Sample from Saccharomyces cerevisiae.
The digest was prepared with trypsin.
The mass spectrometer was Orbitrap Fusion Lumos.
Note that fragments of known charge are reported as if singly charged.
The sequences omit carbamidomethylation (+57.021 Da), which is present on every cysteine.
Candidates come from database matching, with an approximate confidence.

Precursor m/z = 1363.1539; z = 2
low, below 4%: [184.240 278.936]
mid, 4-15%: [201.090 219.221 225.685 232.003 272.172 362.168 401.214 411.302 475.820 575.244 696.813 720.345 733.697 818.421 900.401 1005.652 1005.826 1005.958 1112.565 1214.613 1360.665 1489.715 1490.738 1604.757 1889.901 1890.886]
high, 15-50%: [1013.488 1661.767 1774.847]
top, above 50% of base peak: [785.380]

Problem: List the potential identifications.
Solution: {"GLFGNTFVDLGDEFTVLDPTGEEPR": "confident"}

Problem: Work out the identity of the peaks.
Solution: y2 = 272.172; y3 = 401.214; b7-NH3 = 720.345; y7 = 785.380; b8-H2O = 818.421; y8 = 900.401; y9 = 1013.488; y10 = 1112.565; y12 = 1360.665; y13 = 1489.715; y14 = 1604.757; y15 = 1661.767; y16 = 1774.847; y17 = 1889.901

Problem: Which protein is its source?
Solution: Ubiquitin-activating enzyme E1 1 (UBA1, P22515), residues 158 to 182.

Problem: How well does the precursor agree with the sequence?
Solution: The theoretical m/z is 1363.1532, which gives an error of +0.5 ppm.

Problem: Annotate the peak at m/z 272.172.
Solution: m/z 272.172 is assigned as y2, that is, the last 2 residues (PR), charge 1+.

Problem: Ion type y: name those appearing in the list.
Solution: y2, y3, y7, y8, y9, y10, y12, y13, y14, y15, y16 and y17.